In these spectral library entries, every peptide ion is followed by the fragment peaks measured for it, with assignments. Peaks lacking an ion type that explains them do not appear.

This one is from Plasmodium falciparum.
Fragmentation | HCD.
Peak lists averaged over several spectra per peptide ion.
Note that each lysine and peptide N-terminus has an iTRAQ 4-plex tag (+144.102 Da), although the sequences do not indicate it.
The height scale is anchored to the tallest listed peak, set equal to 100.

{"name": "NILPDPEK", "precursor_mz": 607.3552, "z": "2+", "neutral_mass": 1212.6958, "data": [[145.109, 13, "intact tag"], [185.093, 1, "internal PD-CO"], [199.108, 1, "internal PE-CO"], [213.087, 2, "internal PD"], [227.103, 1, "internal PE"], [231.157, 3, "a1"], [259.152, 27, "b1"], [291.215, 32, "y1"], [344.242, 8, "a2"], [372.237, 33, "b2"], [402.247, 3, "y2-H2O"], [420.258, 5, "y2"], [457.326, 7, "a3"], [485.321, 20, "b3"], [499.301, 2, "y3-H2O"], [517.311, 100, "y3"], [632.339, 3, "y4"], [697.402, 7, "b5"], [729.391, 23, "y5"], [842.476, 5, "y6"], [955.561, 1, "y7"]]}
Confidence: 0.99

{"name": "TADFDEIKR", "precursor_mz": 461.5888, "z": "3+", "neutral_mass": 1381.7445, "data": [[145.109, 29, "intact tag"], [175.120, 61, "y1"], [218.161, 15, "a1"], [224.163, 26, "y2++"], [246.157, 11, "b1"], [280.705, 31, "y3++"], [317.195, 9, "b2"], [336.221, 17, "y4-H2O++"], [345.226, 100, "y4++"], [430.291, 18, "y2-NH3"], [432.223, 51, "b3"], [447.318, 14, "y2"], [476.274, 70, "y6++"], [533.788, 14, "y7++"], [569.307, 30, "y8++"], [579.292, 10, "b4"], [689.447, 13, "y4"], [694.319, 33, "b5"], [804.473, 13, "y5"], [1066.569, 11, "y7"]]}
Confidence: 0.99

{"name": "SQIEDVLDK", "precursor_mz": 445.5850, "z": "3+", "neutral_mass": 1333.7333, "data": [[102.056, 9, "immonium E"], [145.109, 14, "intact tag"], [227.068, 5, "internal ED-H2O"], [232.143, 5, "b1"], [245.079, 3, "internal ED"], [291.217, 100, "y1"], [332.208, 3, "a2"], [342.192, 3, "b2-H2O"], [360.203, 31, "b2"], [388.235, 3, "y2-H2O"], [406.244, 41, "y2"], [473.288, 20, "b3"], [519.331, 23, "y3"], [602.334, 12, "b4"], [717.360, 38, "b5"], [816.430, 2, "b6"]]}
Confidence: 0.99